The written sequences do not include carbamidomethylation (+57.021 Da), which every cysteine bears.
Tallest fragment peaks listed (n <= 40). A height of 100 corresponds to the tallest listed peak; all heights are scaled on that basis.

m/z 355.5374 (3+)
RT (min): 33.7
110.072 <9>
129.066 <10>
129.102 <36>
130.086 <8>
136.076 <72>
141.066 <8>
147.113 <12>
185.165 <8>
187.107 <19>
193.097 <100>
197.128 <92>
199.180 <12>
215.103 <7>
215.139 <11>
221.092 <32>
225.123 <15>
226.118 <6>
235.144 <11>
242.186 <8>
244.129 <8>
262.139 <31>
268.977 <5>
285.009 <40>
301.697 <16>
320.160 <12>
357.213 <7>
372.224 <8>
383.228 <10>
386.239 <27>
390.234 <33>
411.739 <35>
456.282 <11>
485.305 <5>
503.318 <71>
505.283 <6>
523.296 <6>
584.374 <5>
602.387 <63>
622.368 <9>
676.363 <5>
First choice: ELGYVLKDK
Chance of being right: 0.99
Formula: C49H81N11O15; Mass error: -0.9 ppm; Matched intensity: 71%; Cleavages seen: 7 of 8; From protein: Protein Wnt-7a (WNT7A, O00755); Position in protein: 223-231; Protein's organism: Homo sapiens
Annotated peaks:
- 193.097: internal GY-CO
- 136.076: immonium Y
- 503.318: y4
- 602.387: y5
- 129.102: y1-H2O
- 411.739: y7^2
- 390.234: y3
- 221.092: internal GY
- 262.139: y2
- 187.107: y3-NH3^2
- 301.697: y5^2
- 225.123: b2-H2O
- 147.113: y1
- 320.160: internal GYV
- 215.139: a2
- 456.282: internal VLKD
- 383.228: y6^2
- 372.224: y3-H2O
- 130.086: y1-NH3
- 242.186: internal LK
- 244.129: y2-H2O
- 357.213: internal LKD
- 584.374: y5-H2O
- 485.305: y4-H2O

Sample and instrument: Organism of origin: Homo sapiens. The proteins were cleaved with trypsin. The spectra were recorded with HCD fragmentation.